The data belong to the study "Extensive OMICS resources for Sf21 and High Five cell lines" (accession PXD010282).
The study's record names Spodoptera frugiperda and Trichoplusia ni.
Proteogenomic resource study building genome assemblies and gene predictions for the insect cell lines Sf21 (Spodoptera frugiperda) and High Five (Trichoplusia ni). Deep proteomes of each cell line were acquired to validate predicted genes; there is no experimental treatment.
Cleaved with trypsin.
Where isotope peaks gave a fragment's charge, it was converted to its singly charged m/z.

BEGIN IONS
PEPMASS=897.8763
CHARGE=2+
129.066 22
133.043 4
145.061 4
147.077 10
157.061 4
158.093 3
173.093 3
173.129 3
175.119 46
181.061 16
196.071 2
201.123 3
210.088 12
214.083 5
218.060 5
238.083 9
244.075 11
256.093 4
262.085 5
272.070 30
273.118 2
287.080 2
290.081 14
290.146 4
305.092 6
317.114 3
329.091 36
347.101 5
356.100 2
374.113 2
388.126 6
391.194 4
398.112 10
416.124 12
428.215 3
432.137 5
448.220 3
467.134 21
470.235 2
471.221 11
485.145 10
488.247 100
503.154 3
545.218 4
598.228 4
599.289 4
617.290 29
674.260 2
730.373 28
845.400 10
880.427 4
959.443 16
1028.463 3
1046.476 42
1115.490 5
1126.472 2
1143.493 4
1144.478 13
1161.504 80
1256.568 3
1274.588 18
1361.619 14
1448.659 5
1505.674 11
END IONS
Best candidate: EC[Carbamidomethyl]GSSLN[Deamidated]SNDIEPTDR
Est. probability: 99%
Competing matches: none in contention
Modified residues: carbamidomethylation on C2 and deamidation on N7 | Elemental formula: C69H111N21O33S | Precursor error: +0.4 ppm | Share of listed intensity explained: 76% | Backbone bonds with an ion: 14 of 15 | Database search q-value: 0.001 | Neutral mass: 1793.738 Da | Order not shown by the fragments: E1-C2
Interpreted peaks:
mz,ion
133.043,immonium C(cam)
145.061,internal GS
158.093,y1-NH3
173.129,internal SL-CO
175.119,y1
201.123,internal SL
218.060,internal C[Carbamidomethyl]G
262.085,a2
272.070,b2-H2O
273.118,y2-NH3
287.080,internal C[Carbamidomethyl]GS-H2O
290.081,b2
290.146,y2
305.092,internal C[Carbamidomethyl]GS
329.091,b3-H2O
347.101,b3
391.194,y3
416.124,b4-H2O
432.137,internal N[Deamidated]SND
470.235,y4-H2O
471.221,y4-NH3
488.247,y4
503.154,b5-H2O
617.290,y5
730.373,y6
845.400,y7
959.443,y8
1028.463,y9-H2O
1046.476,y9
1143.493,y10-H2O
1144.478,y10-NH3
1161.504,y10
1256.568,y11-H2O
1274.588,y11
1361.619,y12
1448.659,y13
1505.674,y14